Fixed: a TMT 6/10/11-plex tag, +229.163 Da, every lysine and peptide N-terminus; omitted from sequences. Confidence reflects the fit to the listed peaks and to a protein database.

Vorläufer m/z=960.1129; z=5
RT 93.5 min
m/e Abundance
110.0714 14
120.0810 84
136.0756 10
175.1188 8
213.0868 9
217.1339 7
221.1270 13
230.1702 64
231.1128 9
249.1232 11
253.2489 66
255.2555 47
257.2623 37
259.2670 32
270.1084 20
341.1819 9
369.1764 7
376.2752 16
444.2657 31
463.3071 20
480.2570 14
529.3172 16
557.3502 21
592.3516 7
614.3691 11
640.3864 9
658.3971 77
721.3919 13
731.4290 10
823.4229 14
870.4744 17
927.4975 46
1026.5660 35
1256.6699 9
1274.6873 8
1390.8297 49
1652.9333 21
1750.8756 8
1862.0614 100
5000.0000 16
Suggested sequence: VDLTPDGVFTFSATAGAGDHLYELNLPLFDKVNVEESK
Confidence: strong
Chemical formula: C210[13C]12H342N47[15N]3O67; Theoretical neutral mass: 4795.5205 Da; Precursor mass error: +1.6 ppm; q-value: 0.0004; Organism: Pisum sativum
Matched peaks: 120.0810: immonium F | 658.3971: b4+ | 230.1702: tag ion | 1390.8297: y8+ | 927.4975: b7+ | 1026.5660: b8+ | 444.2657: b2+ | 557.3502: b3+ | 1652.9333: y10+ | 270.1084: internal-PDG | 463.3071: y2+ | 870.4744: b6+ | 376.2752: y1+ | 110.0714: immonium H | 721.3919: y4+ | 221.1270: internal-FT-CO | 249.1232: internal-FT | 136.0756: immonium Y | 640.3864: b4-H2O+ | 1256.6699: b10-H2O+ | 231.1128: internal-FT-H2O | 213.0868: internal-PD | 1274.6873: b10+ | 592.3516: y3+ | 369.1764: internal-PDGV

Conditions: Sampled organism(s): Lathyrus oleraceus subsp. oleraceus. Recorded for this sample: material: seed protein isolate. The protease used was trypsin. Data acquired on Q Exactive.